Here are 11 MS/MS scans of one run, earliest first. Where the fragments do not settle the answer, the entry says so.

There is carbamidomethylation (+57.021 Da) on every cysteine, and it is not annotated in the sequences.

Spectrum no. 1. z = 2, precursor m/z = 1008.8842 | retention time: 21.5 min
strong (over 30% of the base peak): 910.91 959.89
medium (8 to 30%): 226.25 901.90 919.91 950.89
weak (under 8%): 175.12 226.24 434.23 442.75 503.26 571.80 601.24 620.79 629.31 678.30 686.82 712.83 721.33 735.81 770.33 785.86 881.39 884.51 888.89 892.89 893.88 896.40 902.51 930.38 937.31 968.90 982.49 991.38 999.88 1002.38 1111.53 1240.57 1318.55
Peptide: SYES[Phospho]DDEEPRKS[Phospho]TGTR (0.80); S[Phospho]YESDDEEPRKS[Phospho]TGTR (0.10)
Positional isomers that this scan does not fully resolve.
Precursor neutral mass: 2015.754 Da
Annotated peaks (top candidate): 175.12: y(1) | 434.23: y(4) | 442.75: y(8)-H3PO4^2 | 503.26: y(5)-H3PO4 | 571.80: y(10)-H3PO4^2 | 601.24: y(5) | 620.79: y(10)^2 | 629.31: y(11)-H3PO4^2 | 678.30: y(11)^2 | 686.82: y(12)-H3PO4^2 | 735.81: y(12)^2 | 770.33: y(13)-H3PO4^2 | 884.51: y(8)-H3PO4 | 937.31: b(8)-H3PO4 | 959.89: prec-H3PO4^2 | 982.49: y(8) | 999.88: prec-H2O^2 | 1111.53: y(9) | 1240.57: y(10) | 1318.55: b(11)-H3PO4

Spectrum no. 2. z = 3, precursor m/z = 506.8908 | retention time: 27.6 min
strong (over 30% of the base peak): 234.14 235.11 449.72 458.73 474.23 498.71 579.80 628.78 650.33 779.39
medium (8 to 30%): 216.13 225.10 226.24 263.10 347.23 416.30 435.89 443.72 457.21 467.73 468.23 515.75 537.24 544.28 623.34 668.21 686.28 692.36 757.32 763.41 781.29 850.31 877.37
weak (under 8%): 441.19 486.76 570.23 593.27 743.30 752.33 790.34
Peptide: DFADRS[Phospho]SEDLRK (0.55); DFADRSS[Phospho]EDLRK (0.35)
Positional isomers that this scan does not fully resolve.
Precursor neutral mass: 1517.651 Da
Annotated peaks (top candidate): 235.11: a(2) | 263.10: b(2) | 416.30: y(3) | 474.23: prec-H3PO4^3 | 486.76: y(8)-H3PO4^2 | 544.28: y(9)-H3PO4^2 | 579.80: y(10)-H3PO4^2 | 593.27: y(9)^2 | 628.78: y(10)^2

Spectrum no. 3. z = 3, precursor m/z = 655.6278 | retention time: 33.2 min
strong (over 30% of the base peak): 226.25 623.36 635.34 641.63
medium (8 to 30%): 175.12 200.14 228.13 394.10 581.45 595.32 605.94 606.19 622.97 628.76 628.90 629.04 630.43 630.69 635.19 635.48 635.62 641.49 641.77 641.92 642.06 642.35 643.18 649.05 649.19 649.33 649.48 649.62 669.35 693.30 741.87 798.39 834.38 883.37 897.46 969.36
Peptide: AKGS[Phospho]DSVEDVVETQHQR (0.45); AKGSDS[Phospho]VEDVVETQHQR (0.40)
Positional isomers that this scan does not fully resolve.
Precursor neutral mass: 1963.862 Da
Annotated peaks (top candidate): 175.12: y(1) | 200.14: b(2) | 622.97: prec-H3PO4^3 | 649.62: prec-H2O^3 | 669.35: y(5) | 798.39: y(6) | 834.38: y(15)-H3PO4^2 | 883.37: y(15)^2 | 897.46: y(7) | 969.36: b(9)

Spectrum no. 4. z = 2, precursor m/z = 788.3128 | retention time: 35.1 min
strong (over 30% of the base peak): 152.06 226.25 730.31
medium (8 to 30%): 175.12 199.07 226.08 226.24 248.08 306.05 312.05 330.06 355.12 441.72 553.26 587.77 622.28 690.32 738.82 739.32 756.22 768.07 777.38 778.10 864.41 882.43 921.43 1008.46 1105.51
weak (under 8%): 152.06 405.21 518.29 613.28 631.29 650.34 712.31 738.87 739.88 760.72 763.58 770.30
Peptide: [Acetyl]-SSSS[Phospho]PSGSGSDLTER (0.95)
Precursor neutral mass: 1574.611 Da
Residues the ladder does not order: S1-S4, G9-D11, T13-E14
Annotated peaks: 175.12: y(1) | 199.07: b(2)-H2O | 405.21: y(3) | 518.29: y(4) | 553.26: y(11)^2 | 587.77: y(12)-H3PO4^2 | 631.29: y(13)-H3PO4^2 | 777.38: y(7) | 864.41: y(8) | 921.43: y(9) | 1008.46: y(10) | 1105.51: y(11)

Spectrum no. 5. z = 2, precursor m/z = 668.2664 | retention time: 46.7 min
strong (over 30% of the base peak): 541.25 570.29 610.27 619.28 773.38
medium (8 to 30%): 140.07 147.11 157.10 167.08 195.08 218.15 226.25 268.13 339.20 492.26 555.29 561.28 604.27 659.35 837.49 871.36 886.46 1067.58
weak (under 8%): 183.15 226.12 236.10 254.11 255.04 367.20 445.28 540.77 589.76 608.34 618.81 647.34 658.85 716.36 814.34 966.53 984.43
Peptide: SS[Phospho]PLGS[Phospho]SDNLAK (0.70); S[Phospho]SPLGS[Phospho]SDNLAK (0.20); SS[Phospho]PLGSS[Phospho]DNLAK (0.05)
Positional isomers that this scan does not fully resolve.
Precursor neutral mass: 1334.518 Da
Annotated peaks (top candidate): 147.11: y(1) | 218.15: y(2) | 254.11: b(3)-H3PO4 | 255.04: b(2) | 367.20: b(4)-H3PO4 | 445.28: y(4) | 492.26: y(10)-H3PO4^2 | 541.25: y(10)^2 | 619.28: prec-H3PO4^2 | 647.34: y(6) | 716.36: y(7)-H3PO4 | 773.38: y(8)-H3PO4 | 814.34: y(7) | 871.36: y(8) | 886.46: y(9)-H3PO4 | 984.43: y(9)

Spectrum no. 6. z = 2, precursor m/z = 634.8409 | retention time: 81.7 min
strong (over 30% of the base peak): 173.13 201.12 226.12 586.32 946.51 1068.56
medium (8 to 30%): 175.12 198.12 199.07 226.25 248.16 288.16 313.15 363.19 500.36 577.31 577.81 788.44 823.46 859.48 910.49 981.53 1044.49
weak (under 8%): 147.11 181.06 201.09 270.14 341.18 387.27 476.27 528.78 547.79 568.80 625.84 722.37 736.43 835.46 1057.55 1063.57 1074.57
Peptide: SLSASSFLIDTK (0.99)
Precursor neutral mass: 1267.667 Da
Residues the ladder does not order: S1-L2, F7-L8
Annotated peaks: 147.11: y(1) | 173.13: a(2) | 201.12: b(2) | 248.16: y(2) | 270.14: b(3)-H2O | 288.16: b(3) | 341.18: b(4)-H2O | 363.19: y(3) | 476.27: y(4) | 625.84: prec-H2O^2 | 736.43: y(6) | 823.46: y(7) | 910.49: y(8) | 981.53: y(9) | 1068.56: y(10)

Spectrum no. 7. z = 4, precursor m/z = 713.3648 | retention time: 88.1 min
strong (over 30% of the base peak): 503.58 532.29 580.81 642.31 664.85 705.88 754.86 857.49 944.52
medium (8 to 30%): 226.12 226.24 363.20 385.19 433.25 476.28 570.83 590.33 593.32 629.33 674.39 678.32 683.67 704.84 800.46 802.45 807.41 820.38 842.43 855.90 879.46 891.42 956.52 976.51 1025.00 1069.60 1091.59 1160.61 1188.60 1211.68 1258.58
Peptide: IGYVLQQPGLAAMPQPPPRHS[Phospho]PPYR (0.90)
Precursor neutral mass: 2849.430 Da
Residues the ladder does not order: I1-V4, L5-Q6, P8-G9, P14-Q15, P16-S21, P22-R25
Annotated peaks: 226.12: internal-QP | 433.25: b(4) | 503.58: y(12)^3 | 532.29: y(4) | 593.32: y(10)-H3PO4^2 | 642.31: y(10)^2 | 674.39: b(6) | 683.67: y(18)^3 | 705.88: y(12)-H3PO4^2 | 754.86: y(12)^2 | 802.45: b(7) | 820.38: y(13)^2 | 842.43: y(15)-H3PO4^2 | 855.90: y(14)^2 | 891.42: y(15)^2 | 956.52: b(9) | 1025.00: y(18)^2 | 1069.60: b(10) | 1160.61: y(21)-H3PO4^2 | 1211.68: b(12)

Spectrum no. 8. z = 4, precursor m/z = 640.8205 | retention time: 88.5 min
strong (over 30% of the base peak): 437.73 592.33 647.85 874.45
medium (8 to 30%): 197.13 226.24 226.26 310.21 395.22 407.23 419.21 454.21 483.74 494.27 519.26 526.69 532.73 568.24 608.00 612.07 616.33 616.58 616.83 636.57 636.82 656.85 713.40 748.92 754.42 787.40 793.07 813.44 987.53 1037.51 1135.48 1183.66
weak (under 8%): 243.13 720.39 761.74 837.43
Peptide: LSGYHT[Phospho]PVEAIEPVIPHHELGGK (0.65); LS[Phospho]GYHTPVEAIEPVIPHHELGGK (0.25)
Positional isomers that this scan does not fully resolve.
Precursor neutral mass: 2559.253 Da
Annotated peaks (top candidate): 197.13: internal-PV | 243.13: internal-IE | 310.21: internal-PVI | 395.22: y(11)^3 | 419.21: b(8)-H3PO4^2 | 437.73: y(8)^2 | 483.74: b(9)-H3PO4^2 | 494.27: y(9)^2 | 519.26: b(10)-H3PO4^2 | 532.73: b(9)^2 | 568.24: b(10)^2 | 592.33: y(11)^2 | 608.00: y(17)^3 | 616.33: prec-H3PO4^4 | 616.58: prec-H3PO4^4 M+1 | 616.83: prec-H3PO4^4 M+2 | 636.57: prec-NH3^4 | 636.82: prec-NH3^4 M+1 | 647.85: y(12)-H2O^2 | 656.85: y(12)^2 | 713.40: y(13)^2 | 748.92: y(14)^2 | 813.44: y(15)^2 | 837.43: b(8)-H3PO4 | 874.45: y(8) | 987.53: y(9) | 1037.51: b(10)-H3PO4 | 1135.48: b(10) | 1183.66: y(11)

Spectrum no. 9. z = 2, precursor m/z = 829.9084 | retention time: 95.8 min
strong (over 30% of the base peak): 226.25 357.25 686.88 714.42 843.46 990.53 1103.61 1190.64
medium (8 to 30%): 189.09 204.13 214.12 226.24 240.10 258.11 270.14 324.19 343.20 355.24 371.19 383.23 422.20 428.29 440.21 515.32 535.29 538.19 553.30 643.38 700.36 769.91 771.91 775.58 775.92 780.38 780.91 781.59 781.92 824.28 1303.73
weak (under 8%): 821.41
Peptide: TSS[Phospho]LSLFEAQSAPLK (0.98)
Precursor neutral mass: 1657.802 Da
Residues the ladder does not order: T1-S2, P13-K15
Annotated peaks: 189.09: b(2) | 258.11: b(3)-H3PO4 | 357.25: y(3) | 371.19: b(4)-H3PO4 | 428.29: y(4) | 515.32: y(5) | 538.19: b(5)-H2O | 643.38: y(6) | 686.88: y(13)-H3PO4^2 | 714.42: y(7) | 843.46: y(8) | 990.53: y(9) | 1103.61: y(10) | 1190.64: y(11) | 1303.73: y(12)

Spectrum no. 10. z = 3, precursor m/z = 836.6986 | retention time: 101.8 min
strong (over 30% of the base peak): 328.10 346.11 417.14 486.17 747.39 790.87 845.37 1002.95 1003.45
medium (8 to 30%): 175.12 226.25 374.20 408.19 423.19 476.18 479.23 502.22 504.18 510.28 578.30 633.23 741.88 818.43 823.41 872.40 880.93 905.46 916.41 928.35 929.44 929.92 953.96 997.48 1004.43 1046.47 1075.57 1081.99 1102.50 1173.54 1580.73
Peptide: [Gln->pyro-Glu]-QSM[Oxidation]ASFNYPFYAVSAPAS[Phospho]PTHR (0.99)
Precursor neutral mass: 2507.074 Da
Residues the ladder does not order: Q1-M3, F6-N7, P9-Y11, P16-S18, P19-H21
Annotated peaks: 175.12: y(1) | 328.10: b(3)-H2O | 346.11: b(3) | 374.20: y(7)-H3PO4^2 | 408.19: internal-YPF | 417.14: b(4) | 423.19: y(7)^2 | 476.18: a(5) | 479.23: internal-PFYA | 486.17: b(5)-H2O | 502.22: y(9)^2 | 504.18: b(5) | 510.28: y(4) | 578.30: internal-PFYAV | 633.23: b(6)-H2O | 741.88: y(14)-H3PO4^2 | 747.39: y(7)-H3PO4 | 790.87: y(14)^2 | 818.43: y(8)-H3PO4 | 823.41: y(15)-H3PO4^2 | 845.37: y(7) | 872.40: y(15)^2 | 905.46: y(9)-H3PO4 | 916.41: y(8) | 928.35: b(8) | 953.96: y(17)-H3PO4^2 | 997.48: y(18)-H3PO4^2 | 1002.95: y(17)^2 | 1003.45: y(9) | 1046.47: y(18)^2 | 1075.57: y(11)-H3PO4 | 1081.99: y(19)^2 | 1102.50: y(10) | 1173.54: y(11) | 1580.73: y(14)

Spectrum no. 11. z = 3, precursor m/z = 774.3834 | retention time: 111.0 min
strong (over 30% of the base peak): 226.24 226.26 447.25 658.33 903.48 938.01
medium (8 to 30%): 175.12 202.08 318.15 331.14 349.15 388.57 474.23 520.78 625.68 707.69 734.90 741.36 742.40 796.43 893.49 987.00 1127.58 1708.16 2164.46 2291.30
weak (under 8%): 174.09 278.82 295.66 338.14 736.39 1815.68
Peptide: NSFPSLQNLLS[Phospho]FPPPKPSDR (0.45); NSFPS[Phospho]LQNLLSFPPPKPSDR (0.45)
Positional isomers that this scan does not fully resolve.
Precursor neutral mass: 2320.128 Da
Annotated peaks (top candidate): 174.09: a(2) | 175.12: y(1) | 202.08: b(2) | 331.14: b(3)-H2O | 349.15: b(3) | 447.25: y(8)^2 | 474.23: y(4) | 520.78: y(9)^2 | 658.33: y(17)^3 | 796.43: y(7) | 893.49: y(8) | 938.01: y(17)-H3PO4^2 | 987.00: y(17)^2

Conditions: Organism of origin: Arabidopsis thaliana. Phosphopeptides enriched by HAMMOC (hydroxy acid-modified metal oxide chromatography); label-free quantification by data-dependent acquisition on a Q Exactive. Sample details: strain: Col-0; genotype: wild type; material: shoot; treatment: abscisic acid (ABA); dose: 50 µM; time: 90 min; extract: phosphopeptide enrichment (HAMMOC). Proteolysis: trypsin. Instrument: Q Exactive (fragmentation by HCD).